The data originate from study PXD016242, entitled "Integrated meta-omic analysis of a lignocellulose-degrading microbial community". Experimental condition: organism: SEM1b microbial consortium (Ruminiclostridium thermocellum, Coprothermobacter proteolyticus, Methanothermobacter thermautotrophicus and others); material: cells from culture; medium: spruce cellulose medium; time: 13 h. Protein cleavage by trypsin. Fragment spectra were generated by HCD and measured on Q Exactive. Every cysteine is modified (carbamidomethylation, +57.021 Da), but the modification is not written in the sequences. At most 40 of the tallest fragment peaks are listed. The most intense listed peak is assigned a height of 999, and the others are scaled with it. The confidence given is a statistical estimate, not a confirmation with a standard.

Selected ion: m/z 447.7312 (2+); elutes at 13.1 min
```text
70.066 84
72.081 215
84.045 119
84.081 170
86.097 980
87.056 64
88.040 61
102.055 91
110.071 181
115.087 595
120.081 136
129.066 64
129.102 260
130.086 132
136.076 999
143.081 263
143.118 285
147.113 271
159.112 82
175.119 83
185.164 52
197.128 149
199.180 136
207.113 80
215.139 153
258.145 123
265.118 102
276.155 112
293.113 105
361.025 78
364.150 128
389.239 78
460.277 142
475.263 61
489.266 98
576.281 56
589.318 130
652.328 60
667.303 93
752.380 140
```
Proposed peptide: AAYEALEK (99%)
PTMs: none | Molecular formula: C40H63N9O14 | Precursor error: -1.8 ppm | Explained intensity: 69% | Bond coverage: 6 of 7 | Measured neutral mass: 893.448 Da
Ions assigned:
```text
70.066 84 n/a
72.081 215 n/a
84.045 119 Imm-E-H2O
84.081 170 Imm-K-NH3
86.097 980 Imm-L/I
87.056 64 n/a
88.040 61 n/a
102.055 91 Imm-E
110.071 181 n/a
115.087 595 a2
120.081 136 n/a
129.066 64 n/a
129.102 260 y1-H2O
130.086 132 y1-NH3
136.076 999 Imm-Y
143.081 263 b2
143.118 285 n/a
147.113 271 y1
159.112 82 n/a
175.119 83 n/a
185.164 52 n/a
197.128 149 n/a
199.180 136 n/a
207.113 80 n/a
215.139 153 n/a
258.145 123 y2-H2O
265.118 102 internal YE-CO
276.155 112 y2
293.113 105 internal YE
361.025 78 n/a
364.150 128 internal AYE
389.239 78 y3
460.277 142 y4
475.263 61 n/a
489.266 98 n/a
576.281 56 n/a
589.318 130 y5
652.328 60 n/a
667.303 93 n/a
752.380 140 y6
```